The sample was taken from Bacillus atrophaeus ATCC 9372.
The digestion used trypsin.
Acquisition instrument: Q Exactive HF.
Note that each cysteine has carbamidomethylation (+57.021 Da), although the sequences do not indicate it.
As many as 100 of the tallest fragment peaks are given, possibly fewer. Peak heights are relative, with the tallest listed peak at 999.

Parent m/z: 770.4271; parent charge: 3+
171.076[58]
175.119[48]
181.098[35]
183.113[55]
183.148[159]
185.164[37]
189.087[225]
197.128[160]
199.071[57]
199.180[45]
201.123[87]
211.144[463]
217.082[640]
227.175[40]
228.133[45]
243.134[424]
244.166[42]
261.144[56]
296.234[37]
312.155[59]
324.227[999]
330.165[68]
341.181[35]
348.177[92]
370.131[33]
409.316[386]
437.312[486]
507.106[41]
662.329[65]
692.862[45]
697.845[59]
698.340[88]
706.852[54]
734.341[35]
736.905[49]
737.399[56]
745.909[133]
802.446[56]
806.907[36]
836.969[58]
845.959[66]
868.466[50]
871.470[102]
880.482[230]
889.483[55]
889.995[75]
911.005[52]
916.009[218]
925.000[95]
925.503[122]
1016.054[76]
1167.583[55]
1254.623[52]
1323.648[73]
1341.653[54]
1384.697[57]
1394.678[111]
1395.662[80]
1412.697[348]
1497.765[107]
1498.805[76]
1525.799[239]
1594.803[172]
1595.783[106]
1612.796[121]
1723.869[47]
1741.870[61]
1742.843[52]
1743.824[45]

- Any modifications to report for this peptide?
  No.

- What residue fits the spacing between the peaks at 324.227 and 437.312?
  Taking the difference yields 113.085, in agreement with leucine or isoleucine (L/I), residue mass 113.084.

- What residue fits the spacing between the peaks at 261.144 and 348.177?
  The residue matching the gap of 87.033 is serine (S), residue mass 87.032.

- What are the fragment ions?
  261.144	y2 +EL
348.177	y3 +S
211.144	b2 +LP
324.227	b3 +L
437.312	b4 +I
745.909	b13++
802.446	b14++ +L
845.959	b15++ +S
889.483	b16++ +S
925.000	b17++ +A
243.134	y2-H2O
330.165	y3-H2O
736.905	b13-H2O++
737.399	b13-NH3++
836.969	b15-H2O++
880.482	b16-H2O++
916.009	b17-H2O++
1016.054	b19-H2O++
183.148	a2
296.234	a3
409.316	a4
183.113	internal-LS-H2O
189.087	internal-SE-CO
199.071	internal-SE-H2O
199.180	internal-LI-CO
201.123	internal-LS
217.082	internal-SE
227.175	internal-LI
228.133	internal-LN
925.503	b17++ isotope

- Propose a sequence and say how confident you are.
  LPLIPLNEDERLSLSSAISEL, probability 0.99

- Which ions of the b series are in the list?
  b2, b3, b4, b13, b14, b15, b16 and b17.

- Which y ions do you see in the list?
  y2 and y3.

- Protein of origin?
  4-hydroxy-tetrahydrodipicolinate synthase (dapA, A0ABN3ZCG7), residues 269 to 289.

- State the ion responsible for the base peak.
  m/z: 324.227 | Ion: b3 | Description: the first 3 residues (LPL), charge 1+